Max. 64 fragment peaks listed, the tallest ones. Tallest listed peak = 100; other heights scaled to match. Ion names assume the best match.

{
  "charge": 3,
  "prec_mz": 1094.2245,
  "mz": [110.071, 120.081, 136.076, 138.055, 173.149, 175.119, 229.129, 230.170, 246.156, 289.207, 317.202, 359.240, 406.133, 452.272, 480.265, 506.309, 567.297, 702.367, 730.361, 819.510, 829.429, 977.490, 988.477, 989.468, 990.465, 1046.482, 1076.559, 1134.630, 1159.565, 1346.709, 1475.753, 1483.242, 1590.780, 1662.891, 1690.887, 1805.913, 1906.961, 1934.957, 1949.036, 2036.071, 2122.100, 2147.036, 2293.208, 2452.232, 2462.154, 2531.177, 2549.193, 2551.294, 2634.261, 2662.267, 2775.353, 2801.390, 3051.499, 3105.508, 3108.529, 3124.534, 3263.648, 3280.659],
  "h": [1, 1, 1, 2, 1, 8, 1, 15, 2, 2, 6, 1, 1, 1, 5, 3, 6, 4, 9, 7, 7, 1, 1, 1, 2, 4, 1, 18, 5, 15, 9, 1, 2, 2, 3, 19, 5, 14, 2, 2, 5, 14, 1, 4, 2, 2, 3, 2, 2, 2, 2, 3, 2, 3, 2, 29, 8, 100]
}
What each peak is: 175.119: y1+, 246.156: y2+, 359.240: y3+, 506.309: y4+, 819.510: y7+, 1134.630: y9+, 1346.709: y11+, 1475.753: y12+, 1590.780: y13+, 2122.100: y16+, 2452.232: y19+, 2551.294: y20+, 2801.390: y22+, 317.202: b1+, 480.265: b2+, 567.297: b3+, 730.361: b4+, 829.429: b5+, 989.468: b6+, 1046.482: b7+, 1159.565: b8+, 1690.887: b11+, 1805.913: b12+, 1934.957: b13+, 2147.036: b15+, 2462.154: b17+, 2549.193: b18+, 2662.267: b19+, 2775.353: b20+, 229.129: y2-NH3+, 2531.177: b18-H2O+, 289.207: a1+, 452.272: a2+, 702.367: a4+, 1662.891: a11+, 1906.961: a13+, 3280.659: precursor+, 120.081: F immonium, 136.076: Y immonium, 230.170: intact tag, 990.465: b6+ iso1
Match: [+229.1629]-SYSYVC[+57.0215]GISSK[+229.1629]DEPDWESLIFLAR (near certain)
Modifications: a TMT 6/10/11-plex tag on the N-terminus, carbamidomethylation on C6 and a TMT 6/10/11-plex tag on K11
Monoisotopic mass: 3279.6528 Da
Mass error: -0.3 ppm
Backbone bonds with an ion: 19 of 23
Protein match: GMP synthase [glutamine-hydrolyzing] (GMPS, P49915)
Observed mass: 3279.652 Da
Stretches of unproven order: S9-K11, P14-D15, W16-E17

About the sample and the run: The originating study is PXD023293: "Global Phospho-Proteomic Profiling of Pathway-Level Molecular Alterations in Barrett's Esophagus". The sample comes from Homo sapiens. The sample: material: esophageal biopsy; multiplexed: Barrett's esophagus, paired adjacent normal and non-Barrett's control biopsies. Cleavage enzyme: trypsin. The data come from Q Exactive HF-X. Peaks come from MaxQuant's processed lists, in which most multiply charged fragments are given as 1+.